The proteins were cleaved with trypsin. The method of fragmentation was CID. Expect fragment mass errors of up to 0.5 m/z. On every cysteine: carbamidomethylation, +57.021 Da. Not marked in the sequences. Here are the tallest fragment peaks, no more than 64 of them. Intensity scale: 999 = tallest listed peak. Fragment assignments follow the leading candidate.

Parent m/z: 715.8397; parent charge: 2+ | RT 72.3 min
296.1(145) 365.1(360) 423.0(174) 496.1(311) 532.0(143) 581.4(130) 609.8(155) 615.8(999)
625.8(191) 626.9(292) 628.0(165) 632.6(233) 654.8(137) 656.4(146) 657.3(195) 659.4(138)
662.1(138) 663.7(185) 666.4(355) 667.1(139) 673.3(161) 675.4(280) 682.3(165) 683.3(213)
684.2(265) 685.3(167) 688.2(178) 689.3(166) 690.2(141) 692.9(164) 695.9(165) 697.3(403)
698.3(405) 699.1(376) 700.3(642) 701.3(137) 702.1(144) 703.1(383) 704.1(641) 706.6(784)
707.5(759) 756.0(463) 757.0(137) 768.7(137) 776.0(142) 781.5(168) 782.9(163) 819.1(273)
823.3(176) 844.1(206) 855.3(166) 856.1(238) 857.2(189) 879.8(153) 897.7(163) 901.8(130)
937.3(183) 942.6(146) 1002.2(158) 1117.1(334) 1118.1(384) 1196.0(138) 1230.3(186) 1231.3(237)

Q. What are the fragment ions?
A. {"296.1": "b3-H2O", "365.1": "y3", "496.1": "y4", "615.8": "y10²⁺", "626.9": "y5", "657.3": "b6-H2O or y11-H2O²⁺", "666.4": "y11²⁺", "706.6": "parent-H2O²⁺", "756.0": "y6", "757.0": "y6 isotope", "855.3": "y7", "1002.2": "y8", "1117.1": "y9", "1230.3": "y10"}

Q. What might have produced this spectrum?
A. VTIDM[Oxidation]VEMMFAK (99%)

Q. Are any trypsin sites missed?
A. None were missed.

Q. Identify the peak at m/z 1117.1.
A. The peak at m/z 1117.1 is the ion y9, which here means the last 9 residues (DMVEMMFAK), charge 1+.

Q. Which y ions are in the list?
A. y3, y4, y5, y6, y7, y8, y9, y10 and y11.

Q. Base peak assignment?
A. m/z 615.8 is identified as y10²⁺, representing the last 10 residues (IDMVEMMFAK), charge 2+.